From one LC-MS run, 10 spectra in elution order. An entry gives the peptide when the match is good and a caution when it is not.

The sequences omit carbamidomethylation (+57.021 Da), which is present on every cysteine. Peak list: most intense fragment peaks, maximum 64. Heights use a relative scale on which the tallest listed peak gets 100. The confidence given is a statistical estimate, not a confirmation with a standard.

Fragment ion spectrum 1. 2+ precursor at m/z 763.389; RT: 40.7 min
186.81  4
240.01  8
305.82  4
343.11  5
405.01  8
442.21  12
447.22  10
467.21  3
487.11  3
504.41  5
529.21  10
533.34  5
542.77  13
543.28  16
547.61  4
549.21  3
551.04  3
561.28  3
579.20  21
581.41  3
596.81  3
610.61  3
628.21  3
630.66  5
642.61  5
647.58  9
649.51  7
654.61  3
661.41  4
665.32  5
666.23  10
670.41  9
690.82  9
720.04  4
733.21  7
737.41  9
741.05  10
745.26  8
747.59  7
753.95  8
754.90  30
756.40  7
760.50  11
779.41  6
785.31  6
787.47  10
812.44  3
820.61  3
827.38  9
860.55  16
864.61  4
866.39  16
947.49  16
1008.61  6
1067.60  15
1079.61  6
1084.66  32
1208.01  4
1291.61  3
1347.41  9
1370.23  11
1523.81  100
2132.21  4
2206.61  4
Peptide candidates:
#1 GVDAVHSVNEAGATAK (0.99)
Fragment annotation: 343.11 b4, 442.21 b5, 447.22 y5, 542.77 y11++, 561.28 b6-H2O, 579.20 b6, 647.58 y7, 666.23 b7, 690.82 b15++, 737.41 a8, 860.55 y9, 947.49 y10, 1008.61 b10, 1067.60 y11-NH3, 1079.61 b11, 1084.66 y11, 1291.61 b14-NH3

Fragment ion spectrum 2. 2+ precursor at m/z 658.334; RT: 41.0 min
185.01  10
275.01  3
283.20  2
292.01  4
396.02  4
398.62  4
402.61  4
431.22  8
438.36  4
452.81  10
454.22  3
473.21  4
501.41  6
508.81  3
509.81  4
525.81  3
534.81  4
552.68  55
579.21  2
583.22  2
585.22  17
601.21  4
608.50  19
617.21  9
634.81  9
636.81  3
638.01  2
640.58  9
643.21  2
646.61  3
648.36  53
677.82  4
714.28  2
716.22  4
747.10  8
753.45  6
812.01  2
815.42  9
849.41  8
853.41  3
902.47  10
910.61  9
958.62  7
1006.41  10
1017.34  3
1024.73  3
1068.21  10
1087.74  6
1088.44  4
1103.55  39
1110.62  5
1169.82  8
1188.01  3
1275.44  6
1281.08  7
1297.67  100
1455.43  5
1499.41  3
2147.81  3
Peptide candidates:
#1 VISNSTEFYKK (0.99)
Fragment annotation: 185.01 a2, 283.20 b3-NH3, 438.36 y3, 473.21 a5, 501.41 b5, 508.81 y8++, 552.68 y9++, 585.22 y4 or b6-NH3, 815.42 y6, 902.47 y7, 1103.55 y9

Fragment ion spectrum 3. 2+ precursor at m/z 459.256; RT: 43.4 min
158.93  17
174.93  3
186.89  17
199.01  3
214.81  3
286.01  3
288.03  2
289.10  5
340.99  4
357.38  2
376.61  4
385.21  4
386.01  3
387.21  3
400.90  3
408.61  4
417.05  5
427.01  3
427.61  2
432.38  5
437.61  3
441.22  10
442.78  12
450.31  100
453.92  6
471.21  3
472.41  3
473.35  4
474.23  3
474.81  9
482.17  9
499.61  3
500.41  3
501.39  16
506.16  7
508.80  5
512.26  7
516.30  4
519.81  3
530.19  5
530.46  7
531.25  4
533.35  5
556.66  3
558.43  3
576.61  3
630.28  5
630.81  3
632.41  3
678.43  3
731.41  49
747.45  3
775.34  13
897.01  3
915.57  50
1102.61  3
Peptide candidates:
#1 SVTEIVNR (0.85)
Fragment annotation: 158.93 a2, 174.93 y1, 186.89 b2, 288.03 b3, 289.10 y2, 417.05 b4, 450.31 precursor-H2O++, 501.39 y4, 512.26 b5-H2O, 530.19 b5, 630.28 y5, 731.41 y6

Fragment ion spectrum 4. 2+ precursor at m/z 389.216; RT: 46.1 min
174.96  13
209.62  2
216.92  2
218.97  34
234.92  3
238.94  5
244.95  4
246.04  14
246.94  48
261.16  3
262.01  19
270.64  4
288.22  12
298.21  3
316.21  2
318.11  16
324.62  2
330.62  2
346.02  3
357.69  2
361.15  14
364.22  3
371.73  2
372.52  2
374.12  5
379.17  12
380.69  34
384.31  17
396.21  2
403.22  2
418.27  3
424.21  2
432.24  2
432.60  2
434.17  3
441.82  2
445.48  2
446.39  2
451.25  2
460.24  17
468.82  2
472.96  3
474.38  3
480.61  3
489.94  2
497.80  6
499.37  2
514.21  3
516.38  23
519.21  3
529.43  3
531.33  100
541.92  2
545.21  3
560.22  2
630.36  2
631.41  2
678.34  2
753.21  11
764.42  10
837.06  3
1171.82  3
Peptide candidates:
#1 VFAVDAR (0.90)
Fragment annotation: 174.96 y1, 218.97 a2, 246.04 y2, 246.94 b2, 318.11 b3, 361.15 y3, 460.24 y4, 531.33 y5

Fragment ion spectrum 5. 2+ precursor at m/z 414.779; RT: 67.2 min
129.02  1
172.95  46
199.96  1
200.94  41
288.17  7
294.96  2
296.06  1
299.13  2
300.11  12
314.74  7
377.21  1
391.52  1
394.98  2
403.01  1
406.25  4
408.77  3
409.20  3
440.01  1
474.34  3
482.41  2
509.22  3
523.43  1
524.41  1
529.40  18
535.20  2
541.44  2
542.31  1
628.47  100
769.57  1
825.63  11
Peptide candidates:
#1 TVVLQLR (0.65)
Fragment annotation: 172.95 a2, 200.94 b2, 288.17 y2, 300.11 b3, 314.74 y5++, 529.40 y4, 628.47 y5

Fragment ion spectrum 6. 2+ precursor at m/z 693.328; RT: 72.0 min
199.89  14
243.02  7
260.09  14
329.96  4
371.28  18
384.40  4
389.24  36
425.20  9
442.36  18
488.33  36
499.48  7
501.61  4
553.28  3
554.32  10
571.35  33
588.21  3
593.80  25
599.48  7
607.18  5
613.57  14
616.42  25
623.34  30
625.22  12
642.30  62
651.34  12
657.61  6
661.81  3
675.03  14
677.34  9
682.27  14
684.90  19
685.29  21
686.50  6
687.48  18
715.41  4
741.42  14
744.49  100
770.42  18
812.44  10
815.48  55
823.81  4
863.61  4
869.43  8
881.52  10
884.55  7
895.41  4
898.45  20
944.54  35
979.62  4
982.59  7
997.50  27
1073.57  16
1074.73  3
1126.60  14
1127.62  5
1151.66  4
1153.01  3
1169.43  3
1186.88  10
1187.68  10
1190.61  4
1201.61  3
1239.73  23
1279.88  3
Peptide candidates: no reliable match

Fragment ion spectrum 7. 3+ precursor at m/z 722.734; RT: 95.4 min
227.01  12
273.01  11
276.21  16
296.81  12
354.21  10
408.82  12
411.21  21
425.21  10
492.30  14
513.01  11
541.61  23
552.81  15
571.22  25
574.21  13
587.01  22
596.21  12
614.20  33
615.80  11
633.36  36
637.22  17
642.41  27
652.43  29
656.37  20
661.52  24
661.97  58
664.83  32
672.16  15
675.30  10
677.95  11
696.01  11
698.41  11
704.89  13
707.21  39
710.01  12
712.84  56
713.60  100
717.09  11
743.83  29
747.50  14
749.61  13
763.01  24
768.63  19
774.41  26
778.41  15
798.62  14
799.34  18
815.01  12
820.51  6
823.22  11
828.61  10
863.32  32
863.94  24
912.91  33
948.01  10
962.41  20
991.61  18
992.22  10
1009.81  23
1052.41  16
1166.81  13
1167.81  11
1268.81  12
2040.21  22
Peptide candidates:
#1 ALSAVEAIGKPEHDDYPIIK (0.99)
Fragment annotation: 571.22 b6, 614.20 y10++, 633.36 y5, 642.41 b7, 652.43 b13++, 661.52 y18+++, 677.95 y11++, 710.01 b14++, 717.09 precursor-H2O+++, 763.01 y13++, 798.62 y14++, 863.32 y7, 912.91 y16++, 948.01 y17++, 991.61 y18++, 1166.81 b12, 1167.81 b12 M+1

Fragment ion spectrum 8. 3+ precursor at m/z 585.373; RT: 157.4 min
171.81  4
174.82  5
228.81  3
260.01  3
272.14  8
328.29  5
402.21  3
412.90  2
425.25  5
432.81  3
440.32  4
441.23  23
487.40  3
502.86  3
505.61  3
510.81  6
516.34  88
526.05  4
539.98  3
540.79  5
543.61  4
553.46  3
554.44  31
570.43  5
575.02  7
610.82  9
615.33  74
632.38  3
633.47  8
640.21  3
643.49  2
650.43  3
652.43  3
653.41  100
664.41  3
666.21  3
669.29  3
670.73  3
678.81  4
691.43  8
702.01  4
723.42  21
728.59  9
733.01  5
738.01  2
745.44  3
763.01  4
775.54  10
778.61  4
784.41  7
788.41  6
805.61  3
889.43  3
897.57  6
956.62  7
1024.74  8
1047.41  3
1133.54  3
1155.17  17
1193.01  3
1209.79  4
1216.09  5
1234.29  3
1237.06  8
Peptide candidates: unidentified

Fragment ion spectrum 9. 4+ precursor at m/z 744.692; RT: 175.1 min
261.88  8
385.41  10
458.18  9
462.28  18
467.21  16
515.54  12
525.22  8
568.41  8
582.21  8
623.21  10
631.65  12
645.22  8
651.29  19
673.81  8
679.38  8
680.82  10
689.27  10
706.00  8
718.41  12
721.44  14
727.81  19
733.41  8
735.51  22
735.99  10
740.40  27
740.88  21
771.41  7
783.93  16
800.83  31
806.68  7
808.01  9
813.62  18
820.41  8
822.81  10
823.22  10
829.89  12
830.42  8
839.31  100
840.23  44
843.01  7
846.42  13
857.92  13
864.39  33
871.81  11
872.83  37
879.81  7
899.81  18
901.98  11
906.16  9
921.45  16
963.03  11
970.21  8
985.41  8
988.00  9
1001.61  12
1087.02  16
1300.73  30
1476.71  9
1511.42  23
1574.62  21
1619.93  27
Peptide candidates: unknown

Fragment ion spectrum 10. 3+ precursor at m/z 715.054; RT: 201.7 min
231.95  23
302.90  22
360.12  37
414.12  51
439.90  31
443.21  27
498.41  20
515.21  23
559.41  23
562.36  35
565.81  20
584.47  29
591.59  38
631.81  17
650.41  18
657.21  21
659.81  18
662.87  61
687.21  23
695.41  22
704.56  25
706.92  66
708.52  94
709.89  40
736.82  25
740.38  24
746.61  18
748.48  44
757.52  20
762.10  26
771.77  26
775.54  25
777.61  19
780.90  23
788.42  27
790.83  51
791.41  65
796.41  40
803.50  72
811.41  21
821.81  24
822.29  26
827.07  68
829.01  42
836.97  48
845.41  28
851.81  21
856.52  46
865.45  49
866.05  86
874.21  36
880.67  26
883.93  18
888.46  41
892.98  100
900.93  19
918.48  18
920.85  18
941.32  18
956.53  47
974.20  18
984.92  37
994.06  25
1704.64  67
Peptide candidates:
#1 GVWAGGDIVTGAATVILAMGAGR (0.99)
Fragment annotation: 231.95 y2, 360.12 y4, 414.12 b4, 443.21 a5, 498.41 b11-H2O++, 562.36 y6, 565.81 y12++, 788.42 y8, 791.41 b17++, 827.07 b18++, 836.97 y18++, 865.45 y19++, 900.93 y20++, 920.85 b20++, 956.53 b10 or b21++, 984.92 b22++, 994.06 y21++

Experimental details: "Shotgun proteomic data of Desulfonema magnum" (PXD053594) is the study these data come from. Origin (species): Desulfonema magnum str. Montpellier. Sample details: material: cells; medium: phenylacetate; extract: whole-cell lysate, in-solution tryptic digest (shotgun). The proteins had been digested by trypsin. The data come from Bruker Daltonics amaZon series. Fragments were measured at unit resolution, so match them within 0.5 m/z.